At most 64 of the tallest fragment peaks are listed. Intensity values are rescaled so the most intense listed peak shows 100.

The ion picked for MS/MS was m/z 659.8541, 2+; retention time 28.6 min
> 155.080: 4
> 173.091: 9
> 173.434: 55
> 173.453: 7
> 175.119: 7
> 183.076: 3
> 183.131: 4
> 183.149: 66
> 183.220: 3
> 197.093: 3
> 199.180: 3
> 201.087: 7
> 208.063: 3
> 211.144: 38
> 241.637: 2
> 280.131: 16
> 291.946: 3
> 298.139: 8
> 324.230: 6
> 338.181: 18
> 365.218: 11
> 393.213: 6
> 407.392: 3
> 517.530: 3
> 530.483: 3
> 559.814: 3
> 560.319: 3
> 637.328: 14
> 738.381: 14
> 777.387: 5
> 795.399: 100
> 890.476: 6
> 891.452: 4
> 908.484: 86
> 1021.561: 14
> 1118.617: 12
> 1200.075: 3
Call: EAPIIGTGIEYR (prob. 99%)
Mods: none | Formula: C59H95N15O19 | Calculated mass: 1317.6929 Da | Precursor mass error: +0.6 ppm | Share of listed intensity explained: 80% | Cleavages seen: 8 of 11 | Taxon: Clostridioides difficile
Fragment annotation:
y7	795.399
y8	908.484
PI-CO internal	183.149
PI internal	211.144
y2	338.181
b3-H2O	280.131
y5	637.328
y9	1021.561
y6	738.381
y10	1118.617
a2	173.091
b3	298.139
b2	201.087
y1	175.119
y8-H2O	890.476
b4-H2O	393.213
PII internal	324.230
y7-H2O	777.387
y8-NH3	891.452
y10^2 iso1	560.319
y10^2	559.814
b2-H2O	183.076

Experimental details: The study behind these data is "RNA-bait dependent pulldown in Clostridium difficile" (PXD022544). Sample from Clostridioides difficile 630. The sample: strain: 630; material: cell lysate; extract: RNA-bait pull-down eluate (streptavidin beads). The digesting enzyme was trypsin. The instrument in this experiment was Orbitrap Fusion; ions were fragmented by HCD.